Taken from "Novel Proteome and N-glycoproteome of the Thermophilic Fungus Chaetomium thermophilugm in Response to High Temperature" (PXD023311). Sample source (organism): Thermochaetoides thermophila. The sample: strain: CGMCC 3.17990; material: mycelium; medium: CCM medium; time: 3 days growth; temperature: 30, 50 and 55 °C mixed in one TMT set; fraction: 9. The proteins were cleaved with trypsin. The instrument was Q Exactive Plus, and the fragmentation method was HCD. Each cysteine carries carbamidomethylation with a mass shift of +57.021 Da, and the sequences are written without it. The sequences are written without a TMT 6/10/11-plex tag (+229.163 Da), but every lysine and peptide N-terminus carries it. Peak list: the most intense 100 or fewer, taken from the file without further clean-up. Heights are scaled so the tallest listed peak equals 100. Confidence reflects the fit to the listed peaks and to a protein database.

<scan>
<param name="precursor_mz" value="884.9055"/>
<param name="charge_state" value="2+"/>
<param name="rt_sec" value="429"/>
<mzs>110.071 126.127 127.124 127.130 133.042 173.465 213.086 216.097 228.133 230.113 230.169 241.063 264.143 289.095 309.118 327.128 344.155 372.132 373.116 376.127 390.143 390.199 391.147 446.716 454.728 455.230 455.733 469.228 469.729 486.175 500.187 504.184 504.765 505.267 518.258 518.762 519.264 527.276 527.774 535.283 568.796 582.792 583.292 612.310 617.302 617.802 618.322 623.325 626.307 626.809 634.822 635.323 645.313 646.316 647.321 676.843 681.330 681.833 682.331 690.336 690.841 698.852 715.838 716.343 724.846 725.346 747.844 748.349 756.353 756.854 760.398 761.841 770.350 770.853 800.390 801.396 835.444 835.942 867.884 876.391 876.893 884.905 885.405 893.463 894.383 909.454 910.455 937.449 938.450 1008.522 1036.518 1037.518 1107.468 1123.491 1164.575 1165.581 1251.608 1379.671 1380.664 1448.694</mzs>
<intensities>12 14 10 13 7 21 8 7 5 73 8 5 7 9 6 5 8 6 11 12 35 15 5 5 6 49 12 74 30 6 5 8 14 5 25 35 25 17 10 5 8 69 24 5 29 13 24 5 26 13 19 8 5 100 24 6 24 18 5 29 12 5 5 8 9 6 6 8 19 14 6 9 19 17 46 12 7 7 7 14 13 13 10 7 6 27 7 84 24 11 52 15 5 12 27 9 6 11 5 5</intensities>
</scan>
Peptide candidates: {"CQQPGHVQSQCPN": 0.99}
Formula: C68[13C]4H114N23[15N]O24S2; Precursor mass error: -1.1 ppm; Backbone bonds with an ion: 10 of 12; Species: Chaetomium thermophilum; Precursor neutral mass: 1767.796 Da; Residues the ladder does not order: P4-G5, P12-N13
Labelled peaks:
646.316,b3
937.449,b6
469.228,b6^2
230.113,y2
582.792,b8^2
1036.518,b7
800.390,b5
390.143,y3
518.762,b7^2
469.729,b6^2 13C
617.302,b9-18^2
690.336,b10^2
909.454,a6
1164.575,b8
626.307,b9^2
519.264,PGHVQ internal
518.258,b2
681.330,b10-18^2
647.321,b3 13C
938.450,b6 13C
618.322,a3
583.292,b8^2 13C
770.350,b11^2
681.833,b10-18^2 13C
770.853,b11^2 13C
1037.518,b7 13C
390.199,b1
126.127,tag reporter
876.391,precursor-17^2
127.130,tag reporter
617.802,b9-18^2 13C
876.893,precursor-17^2 13C
884.905,precursor^2
626.809,b9^2 13C
1123.491,y10
690.841,b10^2 13C
110.071,imm H
801.396,b5 13C
376.127,SQC internal
1008.522,a7
1379.671,b10
373.116,y3-17
127.124,tag reporter
885.405,precursor^2 13C
289.095,QC internal
761.841,b11-17^2
1165.581,b8 13C
504.184,QSQC internal
230.169,intact tag
213.086,y2-17
344.155,QSQ internal
216.097,QS internal
133.042,imm C(cam)
910.455,a6 13C
372.132,y3-18
1251.608,b9
682.331,b10-18^2 13C2
391.147,y3 13C
228.133,VQ internal
1380.664,b10 13C